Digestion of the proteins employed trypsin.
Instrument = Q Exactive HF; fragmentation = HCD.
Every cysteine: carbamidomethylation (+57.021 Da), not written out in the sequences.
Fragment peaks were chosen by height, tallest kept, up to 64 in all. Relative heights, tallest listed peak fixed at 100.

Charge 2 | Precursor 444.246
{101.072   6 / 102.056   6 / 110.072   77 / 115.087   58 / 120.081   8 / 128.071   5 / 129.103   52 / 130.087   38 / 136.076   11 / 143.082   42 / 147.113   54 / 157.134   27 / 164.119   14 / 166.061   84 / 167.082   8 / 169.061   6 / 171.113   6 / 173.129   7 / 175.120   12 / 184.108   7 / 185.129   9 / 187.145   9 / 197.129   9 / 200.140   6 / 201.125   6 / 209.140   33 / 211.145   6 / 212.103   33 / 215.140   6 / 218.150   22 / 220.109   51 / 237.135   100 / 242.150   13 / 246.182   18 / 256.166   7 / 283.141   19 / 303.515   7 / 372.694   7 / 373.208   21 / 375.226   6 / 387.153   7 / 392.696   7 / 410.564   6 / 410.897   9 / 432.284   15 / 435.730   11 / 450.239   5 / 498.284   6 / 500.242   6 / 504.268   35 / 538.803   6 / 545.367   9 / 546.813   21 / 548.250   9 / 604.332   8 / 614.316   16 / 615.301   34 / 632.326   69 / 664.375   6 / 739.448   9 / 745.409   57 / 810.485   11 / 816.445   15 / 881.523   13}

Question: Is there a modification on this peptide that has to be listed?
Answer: No, there is none to report.

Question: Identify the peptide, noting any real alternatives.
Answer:
* AAIQEEVK	very high

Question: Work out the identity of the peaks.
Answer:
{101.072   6 imm(Q) / 102.056   6 imm(E) / 110.072   77 n/a / 115.087   58 a2 / 120.081   8 n/a / 128.071   5 n/a / 129.103   52 y1-H2O / 130.087   38 y1-NH3 / 136.076   11 n/a / 143.082   42 b2 / 147.113   54 y1 / 157.134   27 n/a / 164.119   14 n/a / 166.061   84 n/a / 167.082   8 n/a / 169.061   6 n/a / 171.113   6 n/a / 173.129   7 n/a / 175.120   12 n/a / 184.108   7 n/a / 185.129   9 n/a / 187.145   9 n/a / 197.129   9 n/a / 200.140   6 n/a / 201.125   6 n/a / 209.140   33 n/a / 211.145   6 n/a / 212.103   33 n/a / 215.140   6 n/a / 218.150   22 n/a / 220.109   51 n/a / 237.135   100 n/a / 242.150   13 n/a / 246.182   18 y2 / 256.166   7 b3 / 283.141   19 n/a / 303.515   7 n/a / 372.694   7 n/a / 373.208   21 y6^2+ / 375.226   6 y3 / 387.153   7 internal-QEE / 392.696   7 n/a / 410.564   6 n/a / 410.897   9 n/a / 432.284   15 n/a / 435.730   11 precursor-NH3^2+ / 450.239   5 n/a / 498.284   6 n/a / 500.242   6 n/a / 504.268   35 y4 / 538.803   6 n/a / 545.367   9 n/a / 546.813   21 n/a / 548.250   9 n/a / 604.332   8 n/a / 614.316   16 y5-H2O / 615.301   34 y5-NH3 / 632.326   69 y5 / 664.375   6 n/a / 739.448   9 n/a / 745.409   57 y6 / 810.485   11 n/a / 816.445   15 y7 / 881.523   13 n/a}

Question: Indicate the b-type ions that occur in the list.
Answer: b2 and b3.

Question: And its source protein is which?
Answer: Flagellin (KB449_35815, A0ABT6TU15, Cohnella hashimotonis), residues 108 to 115.